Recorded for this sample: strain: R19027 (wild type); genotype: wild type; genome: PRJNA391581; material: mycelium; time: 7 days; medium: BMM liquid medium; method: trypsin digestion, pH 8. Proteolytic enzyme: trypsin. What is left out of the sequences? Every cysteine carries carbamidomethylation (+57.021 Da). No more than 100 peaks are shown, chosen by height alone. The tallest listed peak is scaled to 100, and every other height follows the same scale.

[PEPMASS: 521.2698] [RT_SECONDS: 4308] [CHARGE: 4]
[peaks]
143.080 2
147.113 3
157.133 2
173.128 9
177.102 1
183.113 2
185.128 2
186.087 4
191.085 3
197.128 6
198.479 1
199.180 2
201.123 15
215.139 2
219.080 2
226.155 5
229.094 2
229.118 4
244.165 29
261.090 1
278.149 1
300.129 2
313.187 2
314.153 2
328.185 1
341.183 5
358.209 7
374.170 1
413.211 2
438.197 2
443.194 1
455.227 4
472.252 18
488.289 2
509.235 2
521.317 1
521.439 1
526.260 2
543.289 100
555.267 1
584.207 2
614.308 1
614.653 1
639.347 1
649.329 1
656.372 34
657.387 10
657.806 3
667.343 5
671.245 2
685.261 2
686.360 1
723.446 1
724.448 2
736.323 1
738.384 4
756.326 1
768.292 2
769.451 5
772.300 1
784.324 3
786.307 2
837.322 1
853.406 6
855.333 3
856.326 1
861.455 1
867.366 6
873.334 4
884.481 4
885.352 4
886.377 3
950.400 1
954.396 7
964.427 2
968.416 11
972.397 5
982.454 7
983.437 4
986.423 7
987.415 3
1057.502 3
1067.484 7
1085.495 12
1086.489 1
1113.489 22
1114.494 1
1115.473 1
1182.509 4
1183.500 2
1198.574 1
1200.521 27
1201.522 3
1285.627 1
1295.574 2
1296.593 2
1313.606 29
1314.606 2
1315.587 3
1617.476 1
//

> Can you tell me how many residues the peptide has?
19 residues.

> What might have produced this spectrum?
#1 ISMEDAHTTVLDLLANNPK (confident)

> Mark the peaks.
[(147.113, "y1"), (244.165, "y2"), (358.209, "y3"), (472.252, "y4"), (543.289, "y5"), (656.372, "y6"), (769.451, "y7"), (884.481, "y8"), (201.123, "b2"), (784.324, "b7"), (443.194, "b8++"), (986.423, "b9"), (1085.495, "b10"), (1198.574, "b11"), (1313.606, "b12"), (226.155, "y2-H2O"), (341.183, "y3-NH3"), (455.227, "y4-NH3"), (526.260, "y5-NH3"), (639.347, "y6-NH3"), (183.113, "b2-H2O"), (314.153, "b3-H2O"), (867.366, "b8-H2O"), (968.416, "b9-H2O"), (1067.484, "b10-H2O"), (173.128, "a2"), (1057.502, "a10"), (157.133, "internal-LA-CO"), (185.128, "internal-LA"), (186.087, "internal-AN"), (191.085, "internal-SM-CO"), (219.080, "internal-SM"), (229.094, "internal-NN"), (229.118, "internal-LD"), (261.090, "internal-ME"), (300.129, "internal-ANN"), (328.185, "internal-VLD"), (413.211, "internal-LANN"), (1086.489, "b10 isotope"), (1314.606, "b12 isotope")]